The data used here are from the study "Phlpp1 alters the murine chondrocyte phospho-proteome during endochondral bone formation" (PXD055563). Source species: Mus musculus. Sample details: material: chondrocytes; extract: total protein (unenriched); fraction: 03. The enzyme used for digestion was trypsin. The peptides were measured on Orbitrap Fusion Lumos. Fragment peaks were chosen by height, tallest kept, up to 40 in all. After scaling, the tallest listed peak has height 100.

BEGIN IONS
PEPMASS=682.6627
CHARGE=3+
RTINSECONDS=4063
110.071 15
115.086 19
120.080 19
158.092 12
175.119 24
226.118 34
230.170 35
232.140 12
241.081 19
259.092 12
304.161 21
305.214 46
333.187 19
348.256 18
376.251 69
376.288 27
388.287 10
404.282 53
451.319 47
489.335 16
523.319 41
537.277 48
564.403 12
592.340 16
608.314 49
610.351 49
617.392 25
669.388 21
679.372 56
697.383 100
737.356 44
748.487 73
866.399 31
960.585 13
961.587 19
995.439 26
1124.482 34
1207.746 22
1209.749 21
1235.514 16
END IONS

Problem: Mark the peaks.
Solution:
120.080 imm(F)
158.092 y_1-NH3
175.119 y_1
226.118 int. PQ
232.140 y_2
241.081 int. EE-H2O
259.092 int. EE
305.214 cleaved tag
333.187 y_3
348.256 a_1
376.251 b_1
523.319 b_2
537.277 y_5
592.340 b_3-H2O
608.314 y_6
610.351 b_3
669.388 a_4
679.372 b_4-H2O
697.383 b_4
737.356 y_7
866.399 y_8
995.439 y_9
1124.482 y_10
1235.514 y_11-NH3

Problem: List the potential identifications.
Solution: [+304.2071]-AFSSPQEEEEAGFTGR (secure, 99%)

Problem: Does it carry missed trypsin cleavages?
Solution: No, none.